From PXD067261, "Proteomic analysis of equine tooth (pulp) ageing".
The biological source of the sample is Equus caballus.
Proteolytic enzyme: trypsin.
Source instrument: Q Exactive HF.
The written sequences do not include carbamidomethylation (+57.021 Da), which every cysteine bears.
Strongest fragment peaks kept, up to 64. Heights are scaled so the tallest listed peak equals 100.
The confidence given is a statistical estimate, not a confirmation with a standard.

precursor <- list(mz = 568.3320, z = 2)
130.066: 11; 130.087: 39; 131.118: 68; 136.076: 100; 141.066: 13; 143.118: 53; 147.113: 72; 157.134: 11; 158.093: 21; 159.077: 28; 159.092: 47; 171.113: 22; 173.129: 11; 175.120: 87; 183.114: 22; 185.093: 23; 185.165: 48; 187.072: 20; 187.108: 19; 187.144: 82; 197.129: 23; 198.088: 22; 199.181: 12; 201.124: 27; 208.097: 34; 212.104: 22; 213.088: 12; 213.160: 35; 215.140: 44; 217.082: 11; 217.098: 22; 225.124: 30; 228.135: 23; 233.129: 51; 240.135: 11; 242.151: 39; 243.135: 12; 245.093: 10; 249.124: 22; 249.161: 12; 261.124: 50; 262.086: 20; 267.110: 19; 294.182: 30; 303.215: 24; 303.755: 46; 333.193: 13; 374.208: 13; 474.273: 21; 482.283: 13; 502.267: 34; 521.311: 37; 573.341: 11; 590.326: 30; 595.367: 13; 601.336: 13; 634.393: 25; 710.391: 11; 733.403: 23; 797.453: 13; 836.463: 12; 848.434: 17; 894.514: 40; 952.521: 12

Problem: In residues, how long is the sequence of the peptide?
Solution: The peptide is 10 residues long.

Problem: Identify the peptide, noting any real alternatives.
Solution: IQPYIGAVFK
Posterior probability: 0.99
Other candidates: n/a

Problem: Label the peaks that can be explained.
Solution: y1-NH3 = 130.09 | immonium Y = 136.08 | y1 = 147.11 | b2-NH3 = 225.12 | int. GAV = 228.14 | b2 = 242.15 | y2 = 294.18 | int. PYI = 374.21 | a4 = 474.27 | b4 = 502.27 | y5 = 521.31 | int. PYIGAV = 601.34 | y6 = 634.39 | y7 = 797.45 | y8 = 894.51